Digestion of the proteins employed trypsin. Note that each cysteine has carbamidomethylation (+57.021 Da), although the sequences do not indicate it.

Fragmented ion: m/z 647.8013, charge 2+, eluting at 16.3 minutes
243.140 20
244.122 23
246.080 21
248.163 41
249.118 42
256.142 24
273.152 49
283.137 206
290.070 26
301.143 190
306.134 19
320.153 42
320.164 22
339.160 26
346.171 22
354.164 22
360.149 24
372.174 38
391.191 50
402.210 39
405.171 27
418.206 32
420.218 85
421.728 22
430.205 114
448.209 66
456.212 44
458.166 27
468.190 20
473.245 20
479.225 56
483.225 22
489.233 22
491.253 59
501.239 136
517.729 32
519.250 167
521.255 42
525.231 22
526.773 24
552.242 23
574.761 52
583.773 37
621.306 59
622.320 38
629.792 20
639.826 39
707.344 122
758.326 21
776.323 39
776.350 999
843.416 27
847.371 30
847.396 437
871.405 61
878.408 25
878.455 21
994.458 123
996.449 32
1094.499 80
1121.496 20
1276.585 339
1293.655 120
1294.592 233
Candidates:
- GAATFAPAECATK (0.99)
Precursor error: -11.0 ppm; Bonds covered: 6 of 12; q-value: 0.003; Measured neutral mass: 1293.588 Da; Stretches of unproven order: G1-A2, A3-T4, P7-E9, C10-A11, T12-K13
Explained peaks: 248.163: y2; 273.152: a4; 283.137: b4-H2O; 301.143: b4; 420.218: a5; 430.205: b5-H2O; 448.209: b5; 458.166: internal PAEC; 479.225: y4; 501.239: b6-H2O; 519.250: b6; 574.761: y11-H2O++; 583.773: y11++; 776.350: y7; 847.396: y8; 994.458: y9; 1294.592: prec